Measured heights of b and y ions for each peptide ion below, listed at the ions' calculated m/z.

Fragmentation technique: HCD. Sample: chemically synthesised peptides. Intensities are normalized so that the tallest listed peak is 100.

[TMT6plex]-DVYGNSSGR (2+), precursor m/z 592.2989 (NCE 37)
175.119	38	y1+
232.140	5	y2+
319.172	4	y3+
345.197	60	b1+
406.204	8	y4+
444.266	37	b2+
520.247	4	y5+
577.269	25	y6+
607.329	38	b3+
664.350	29	b4+
740.332	39	y7+
778.393	43	b5+
839.401	100	y8+
865.425	20	b6+
952.457	14	b7+
1009.479	23	b8+

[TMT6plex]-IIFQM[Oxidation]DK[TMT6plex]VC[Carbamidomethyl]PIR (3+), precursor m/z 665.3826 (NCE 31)
175.119	44	y1+
343.254	22	b1+
456.338	22	b2+
501.310	100	y6++
725.431	11	b8++
805.446	22	b9++
826.447	22	y11++
878.501	22	b5+
910.514	22	b11++
993.528	11	b6+

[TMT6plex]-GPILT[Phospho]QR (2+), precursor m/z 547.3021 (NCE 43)
175.119	97	y1+
287.192	49	b1+
303.178	31	y2+
384.244	13	b2+
497.328	100	b3+
610.413	31	b4+